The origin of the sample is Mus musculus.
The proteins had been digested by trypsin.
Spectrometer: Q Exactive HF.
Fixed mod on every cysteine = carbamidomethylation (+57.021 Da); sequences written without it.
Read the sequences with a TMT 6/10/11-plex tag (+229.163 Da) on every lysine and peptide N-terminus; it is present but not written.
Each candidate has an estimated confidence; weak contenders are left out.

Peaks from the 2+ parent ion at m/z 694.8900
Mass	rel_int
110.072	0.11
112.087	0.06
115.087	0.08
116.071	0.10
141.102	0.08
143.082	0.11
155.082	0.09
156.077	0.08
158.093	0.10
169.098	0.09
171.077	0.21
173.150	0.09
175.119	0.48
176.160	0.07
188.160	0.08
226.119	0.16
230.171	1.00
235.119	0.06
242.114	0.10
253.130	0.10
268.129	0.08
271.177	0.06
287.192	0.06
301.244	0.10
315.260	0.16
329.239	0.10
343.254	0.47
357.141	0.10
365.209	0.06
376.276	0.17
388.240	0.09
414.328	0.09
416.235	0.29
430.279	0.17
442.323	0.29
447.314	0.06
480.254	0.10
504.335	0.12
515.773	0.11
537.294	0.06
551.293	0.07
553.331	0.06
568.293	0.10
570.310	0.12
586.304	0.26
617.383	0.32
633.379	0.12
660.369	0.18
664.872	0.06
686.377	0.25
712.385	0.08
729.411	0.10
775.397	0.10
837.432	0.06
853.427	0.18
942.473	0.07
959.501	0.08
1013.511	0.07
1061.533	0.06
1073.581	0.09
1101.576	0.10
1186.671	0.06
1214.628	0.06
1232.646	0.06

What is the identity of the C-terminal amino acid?
R, arginine.

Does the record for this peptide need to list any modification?
No modifications to list.

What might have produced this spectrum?
LRDDTEAAIR
Confidence: 99%

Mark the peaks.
[(112.087, "immonium R-NH3"), (158.093, "y1-NH3"), (175.119, "y1"), (230.171, "intact tag"), (271.177, "y2-NH3"), (315.260, "a1"), (343.254, "b1"), (430.279, "y4"), (480.254, "b6++"), (515.773, "b7++"), (551.293, "b8++"), (660.369, "y6"), (686.377, "prec-NH3++"), (712.385, "b4-NH3"), (729.411, "b4"), (775.397, "y7"), (942.473, "b6-NH3"), (959.501, "b6"), (1013.511, "b7-NH3"), (1073.581, "a8"), (1101.576, "b8")]